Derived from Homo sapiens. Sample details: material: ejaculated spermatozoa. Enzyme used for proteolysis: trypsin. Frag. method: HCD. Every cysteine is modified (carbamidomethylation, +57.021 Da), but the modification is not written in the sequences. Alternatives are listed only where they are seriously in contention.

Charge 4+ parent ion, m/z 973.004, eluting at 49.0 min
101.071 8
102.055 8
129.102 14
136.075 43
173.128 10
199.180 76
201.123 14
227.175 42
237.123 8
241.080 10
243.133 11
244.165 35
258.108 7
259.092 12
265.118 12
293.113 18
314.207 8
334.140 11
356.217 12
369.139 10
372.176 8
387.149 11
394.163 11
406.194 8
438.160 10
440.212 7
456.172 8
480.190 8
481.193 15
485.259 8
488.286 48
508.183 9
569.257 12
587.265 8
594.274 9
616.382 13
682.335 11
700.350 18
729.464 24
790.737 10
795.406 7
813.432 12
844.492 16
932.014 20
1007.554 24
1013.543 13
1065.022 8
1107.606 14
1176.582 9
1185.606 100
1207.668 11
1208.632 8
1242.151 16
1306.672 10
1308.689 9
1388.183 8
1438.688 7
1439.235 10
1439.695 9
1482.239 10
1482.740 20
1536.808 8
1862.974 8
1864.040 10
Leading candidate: IIEEQSLLSTYELPSCYPTKDLTSIYDIKPFPK
Confidence: almost certain
Other contenders: none
Theoretical neutral mass: 3887.9795 Da
Backbone bonds with an ion: 18 of 32
Species: Homo sapiens
Neutral mass: 3887.987 Da
Order taken from the database: Q5-S6, T10-Y11, P14-Y17, P18-T23, S24-I25, P30-F31, P32-K33
Ions assigned: {"y2": 244.165, "y4": 488.286, "y5": 616.382, "y6": 729.464, "y7": 844.492, "y8": 1007.554, "y10": 1207.668, "y16 2+": 932.014, "y20 2+": 1185.606, "y20 3+": 790.737, "y21 2+": 1242.151, "y22 2+": 1306.672, "y25 2+": 1482.239, "b2": 227.175, "b3": 356.217, "b4": 485.259, "b6": 700.350, "b7": 813.432, "b9": 1013.543, "y1-H2O": 129.102, "b6-H2O": 682.335, "a2": 199.180, "int. SL-CO": 173.128, "int. SL": 201.123, "int. TY-CO": 237.123, "int. EE-H2O": 241.080, "int. IE": 243.133, "int. EQ": 258.108, "int. EE": 259.092, "int. TY": 265.118, "int. YE": 293.113, "int. SLL": 314.207, "int. EEQ-H2O": 369.139, "int. IEE": 372.176, "int. EEQ": 387.149, "int. TYE": 394.163, "int. YEL": 406.194, "int. STYE": 481.193, "int. PSCY": 508.183, "immonium Q": 101.071, "immonium E": 102.055, "immonium Y": 136.075, "y25 2+ M+1": 1482.740}